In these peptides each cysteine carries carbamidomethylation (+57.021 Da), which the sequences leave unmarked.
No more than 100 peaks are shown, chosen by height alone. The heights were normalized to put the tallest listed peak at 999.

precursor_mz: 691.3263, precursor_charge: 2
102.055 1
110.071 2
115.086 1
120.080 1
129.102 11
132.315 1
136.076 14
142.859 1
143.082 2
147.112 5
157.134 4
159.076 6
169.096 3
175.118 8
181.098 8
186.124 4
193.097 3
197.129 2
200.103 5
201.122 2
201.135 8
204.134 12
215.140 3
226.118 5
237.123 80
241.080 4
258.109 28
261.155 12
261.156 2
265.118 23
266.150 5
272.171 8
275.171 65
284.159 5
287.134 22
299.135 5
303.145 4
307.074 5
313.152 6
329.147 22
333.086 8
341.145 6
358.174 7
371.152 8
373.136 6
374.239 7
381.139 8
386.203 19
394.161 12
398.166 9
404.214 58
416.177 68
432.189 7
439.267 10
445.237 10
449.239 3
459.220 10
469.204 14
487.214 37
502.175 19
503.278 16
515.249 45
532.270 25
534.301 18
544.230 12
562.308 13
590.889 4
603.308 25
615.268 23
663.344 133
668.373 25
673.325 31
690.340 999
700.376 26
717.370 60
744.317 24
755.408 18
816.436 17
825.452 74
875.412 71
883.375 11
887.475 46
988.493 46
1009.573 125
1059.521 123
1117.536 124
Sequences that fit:
1. TYELNEEEINK (99%)
Chemical formula: C59H92N14O24
Precursor error: -2.1 ppm
Intensity explained: 15%
Bonds covered: 7 of 10
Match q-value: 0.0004
Protein: Uncharacterized protein (CHLRE_12g493950v5, A8JDP6)
Organism: Chlamydomonas reinhardtii
Precursor neutral mass: 1380.638 Da
Fragment annotation: {"102.055": "imm. E", "129.102": "y1-H2O", "136.076": "imm. Y", "147.112": "y1", "237.123": "a2", "261.156": "y2", "265.118": "b2", "373.136": "internal NEE", "374.239": "y3", "394.161": "b3", "502.175": "internal NEEE", "503.278": "y4", "875.412": "y7", "988.493": "y8", "1117.536": "y9"}

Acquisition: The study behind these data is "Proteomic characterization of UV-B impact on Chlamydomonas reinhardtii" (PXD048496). Species sampled: Chlamydomonas reinhardtii. Experimental condition: material: cells, membrane-enriched pellet; treatment: control (UV-B blocked); time: 16 h; medium: High Salt Medium. Protease used: trypsin. Spectra from Q Exactive HF.